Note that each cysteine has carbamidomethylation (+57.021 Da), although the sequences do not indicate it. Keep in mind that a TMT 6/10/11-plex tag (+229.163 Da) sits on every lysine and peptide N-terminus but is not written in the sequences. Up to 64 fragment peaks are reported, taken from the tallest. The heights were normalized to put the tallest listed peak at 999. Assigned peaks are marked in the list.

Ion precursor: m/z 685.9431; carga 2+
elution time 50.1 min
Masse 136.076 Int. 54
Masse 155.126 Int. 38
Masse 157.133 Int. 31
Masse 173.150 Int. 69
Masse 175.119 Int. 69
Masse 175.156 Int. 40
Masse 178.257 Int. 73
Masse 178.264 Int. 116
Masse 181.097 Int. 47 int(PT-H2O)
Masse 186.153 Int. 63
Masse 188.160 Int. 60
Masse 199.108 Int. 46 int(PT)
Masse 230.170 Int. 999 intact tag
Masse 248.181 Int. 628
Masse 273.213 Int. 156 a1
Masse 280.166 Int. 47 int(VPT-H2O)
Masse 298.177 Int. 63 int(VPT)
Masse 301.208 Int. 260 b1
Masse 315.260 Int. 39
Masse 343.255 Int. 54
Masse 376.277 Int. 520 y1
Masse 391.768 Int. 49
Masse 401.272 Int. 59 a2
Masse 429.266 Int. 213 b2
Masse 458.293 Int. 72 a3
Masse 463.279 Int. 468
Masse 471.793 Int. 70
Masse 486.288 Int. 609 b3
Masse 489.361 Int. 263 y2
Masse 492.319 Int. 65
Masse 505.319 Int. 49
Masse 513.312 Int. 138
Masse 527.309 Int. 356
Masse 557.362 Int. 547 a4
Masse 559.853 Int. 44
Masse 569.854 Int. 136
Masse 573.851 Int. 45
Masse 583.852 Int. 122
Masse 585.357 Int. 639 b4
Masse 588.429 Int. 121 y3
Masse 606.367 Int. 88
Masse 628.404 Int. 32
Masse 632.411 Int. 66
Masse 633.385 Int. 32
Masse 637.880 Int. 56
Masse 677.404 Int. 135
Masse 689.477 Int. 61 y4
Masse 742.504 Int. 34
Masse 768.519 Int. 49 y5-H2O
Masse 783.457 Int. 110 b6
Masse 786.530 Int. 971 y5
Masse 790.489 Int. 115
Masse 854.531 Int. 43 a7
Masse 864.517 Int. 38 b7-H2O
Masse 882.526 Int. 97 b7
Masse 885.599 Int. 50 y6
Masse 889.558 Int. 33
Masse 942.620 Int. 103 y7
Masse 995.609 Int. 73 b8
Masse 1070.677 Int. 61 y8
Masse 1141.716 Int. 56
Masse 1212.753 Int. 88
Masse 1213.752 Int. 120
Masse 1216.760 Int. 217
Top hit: AQGVPTVLK
Confidence in the match: firm
Lower-ranked matches: nothing close
Formula: C57[13C]8H113N13[15N]2O16
Calculated mass: 1369.8699 Da
Precursor mass error: +1.3 ppm
Backbone bonds with an ion: 8 of 8
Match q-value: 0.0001
Order not fixed by the main ion series: none

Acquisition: The sample originates from Cricetulus griseus. Experimental condition: tmt channels: CHO-K1-IgG cells, CHL-YN-IgG cells, lung tissue (triplicates); fraction: 24. The digesting enzyme was trypsin. For these measurements the instrument was Orbitrap Fusion Lumos and fragmentation was done by HCD.